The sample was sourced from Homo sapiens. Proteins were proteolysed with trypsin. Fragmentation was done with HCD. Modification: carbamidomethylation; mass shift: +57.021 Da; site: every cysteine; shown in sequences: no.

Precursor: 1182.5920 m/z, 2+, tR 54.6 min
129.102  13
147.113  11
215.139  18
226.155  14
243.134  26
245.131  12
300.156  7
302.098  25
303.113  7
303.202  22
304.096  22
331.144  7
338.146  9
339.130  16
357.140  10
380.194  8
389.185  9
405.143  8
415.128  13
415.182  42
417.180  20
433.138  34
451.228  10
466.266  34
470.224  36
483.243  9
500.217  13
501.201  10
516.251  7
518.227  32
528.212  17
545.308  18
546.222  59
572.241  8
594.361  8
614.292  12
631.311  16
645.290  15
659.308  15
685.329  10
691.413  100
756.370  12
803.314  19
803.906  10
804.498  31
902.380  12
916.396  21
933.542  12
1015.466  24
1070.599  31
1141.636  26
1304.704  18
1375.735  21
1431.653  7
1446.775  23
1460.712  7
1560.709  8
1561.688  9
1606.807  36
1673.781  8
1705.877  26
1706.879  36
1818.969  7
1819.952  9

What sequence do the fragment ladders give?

The precursor, m/z 1182.5920 with charge state 2+, has neutral mass 2363.169 Da.

Stepping through the y ions from the C-terminus, beginning from water plus a proton (19.018):
y1 147.113: +128.095 = K
y? 303.202: +156.089 = perhaps R, or G + V (order unknown)
y? 466.266: +163.064 = Y
y? 594.361: +128.095 = K
y? 691.413: +97.052 = P
y? 804.498: +113.085 = L/I
y? 933.542: +129.044 = E
y? 1070.599: +137.057 = H
y? 1141.636: +71.037 = A
y? 1304.704: +163.068 = Y
y? 1375.735: +71.031 = A
y? 1446.775: +71.040 = A
y? 1606.807: +160.032 = C(+57.02)
y? 1705.877: +99.070 = V
y? 1818.969: +113.092 = L/I
The last y ion falls 545.21 short of MH+, which corresponds to residues not identified by this step

b series, read from the N-terminus, starting from a proton (1.007):
b2 243.134: +242.127 = perhaps E + L/I, or K + N (order unknown)
b3 300.156: +57.022 = G
b4 415.182: +115.026 = D
b5 546.222: +131.040 = M
b6 659.308: +113.086 = L/I
b? 1431.653: +772.345 = residues not identified by this step
b? 1673.781: +242.128 = perhaps E + L/I, or K + N (order unknown)

Putting the steps together: {242.127}GDMLVCAAYAHELPKY{156.089}K. This is not a full sequence. Each L may be isoleucine.

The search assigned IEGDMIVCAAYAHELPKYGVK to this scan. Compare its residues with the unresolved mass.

242.127 = IE (calculated 242.127)
156.089 = GV (calculated 156.090)
The peptide's calculated mass is 2363.165 Da.

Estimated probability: 99%
Peak identities:
- 129.10: y1-H2O
- 147.11: y1
- 215.14: a2
- 226.16: int PK
- 243.13: b2
- 245.13: int MI
- 300.16: b3
- 302.10: int EGD
- 303.11: int CAA
- 303.20: y3
- 304.10: int GDM
- 331.14: int VCA
- 338.15: int AHE
- 380.19: int HEL
- 415.18: b4
- 417.18: int GDMI
- 433.14: int EGDM
- 451.23: int AHEL
- 466.27: y4
- 518.23: a5
- 528.21: b5-H2O
- 545.31: int PKYGV
- 546.22: b5
- 594.36: y5
- 631.31: a6
- 659.31: b6
- 691.41: y6
- 803.91: y14++
- 804.50: y7
- 933.54: y8
- 1070.60: y9
- 1141.64: y10
- 1304.70: y11
- 1375.74: y12
- 1431.65: b13
- 1446.78: y13
- 1606.81: y14
- 1673.78: b15
- 1705.88: y15
- 1706.88: y15 isotope
- 1818.97: y16